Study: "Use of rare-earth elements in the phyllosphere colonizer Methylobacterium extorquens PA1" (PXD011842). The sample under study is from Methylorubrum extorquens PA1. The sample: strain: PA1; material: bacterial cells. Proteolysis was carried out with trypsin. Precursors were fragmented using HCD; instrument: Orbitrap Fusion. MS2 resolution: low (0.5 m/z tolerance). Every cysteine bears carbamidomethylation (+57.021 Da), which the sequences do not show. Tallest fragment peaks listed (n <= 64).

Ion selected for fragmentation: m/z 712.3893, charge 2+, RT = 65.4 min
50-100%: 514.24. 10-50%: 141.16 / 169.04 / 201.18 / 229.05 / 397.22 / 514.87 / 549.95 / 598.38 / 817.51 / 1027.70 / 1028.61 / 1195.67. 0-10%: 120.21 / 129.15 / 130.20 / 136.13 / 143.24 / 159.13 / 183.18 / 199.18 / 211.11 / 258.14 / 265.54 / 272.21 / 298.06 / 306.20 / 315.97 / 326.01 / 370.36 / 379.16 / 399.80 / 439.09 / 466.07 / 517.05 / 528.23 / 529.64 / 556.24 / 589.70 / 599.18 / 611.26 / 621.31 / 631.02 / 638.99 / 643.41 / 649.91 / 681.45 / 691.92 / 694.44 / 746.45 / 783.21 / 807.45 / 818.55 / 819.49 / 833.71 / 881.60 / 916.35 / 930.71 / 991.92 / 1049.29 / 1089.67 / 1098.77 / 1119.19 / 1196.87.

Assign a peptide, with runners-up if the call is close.
VEPAPLADELIEK
Probability correct: 99%

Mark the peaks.
514.24: y9^2; 598.38: y11^2; 1027.70: y9; 1028.61: y9 isotope; 229.05: b2; 201.18: a2; 817.51: y7; 1195.67: y11; 397.22: b4; 549.95: y10^2; 746.45: y6; 1098.77: y10; 466.07: y8^2; 211.11: b2-18; 258.14: y2-18; 930.71: y8; 379.16: b4-18; 818.55: y7 isotope; 129.15: y1-18

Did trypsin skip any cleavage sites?
There are none.